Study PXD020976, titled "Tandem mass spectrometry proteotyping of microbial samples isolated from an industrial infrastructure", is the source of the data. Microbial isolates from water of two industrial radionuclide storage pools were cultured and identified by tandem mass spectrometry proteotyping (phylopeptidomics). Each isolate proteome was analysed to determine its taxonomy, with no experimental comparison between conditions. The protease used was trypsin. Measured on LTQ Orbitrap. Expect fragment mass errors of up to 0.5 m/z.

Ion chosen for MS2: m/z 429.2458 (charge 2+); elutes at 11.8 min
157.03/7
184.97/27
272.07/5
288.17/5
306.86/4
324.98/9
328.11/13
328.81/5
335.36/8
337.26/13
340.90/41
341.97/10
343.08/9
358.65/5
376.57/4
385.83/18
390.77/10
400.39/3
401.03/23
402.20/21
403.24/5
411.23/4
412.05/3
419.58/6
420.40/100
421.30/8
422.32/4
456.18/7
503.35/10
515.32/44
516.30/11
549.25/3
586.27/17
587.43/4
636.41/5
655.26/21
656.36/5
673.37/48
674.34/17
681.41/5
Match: SPSALNLR (confidence 99%)
Elemental formula: C36H64N12O12 | Theoretical neutral mass: 856.4767 Da | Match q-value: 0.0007 | Measured neutral mass: 856.477 Da
Annotated peaks: 288.17 is y2+; 402.20 is y3+; 515.32 is y4+; 586.27 is y5+; 673.37 is y6+; 337.26 is y6++; 385.83 is y7++; 184.97 is b2+; 272.07 is b3+; 456.18 is b5+; 328.11 is y6-H2O++; 655.26 is y6-H2O+ or a7+; 420.40 is precursor-H2O++; 403.24 is y3+ iso1; 516.30 is y4+ iso1; 587.43 is y5+ iso1; 674.34 is y6+ iso1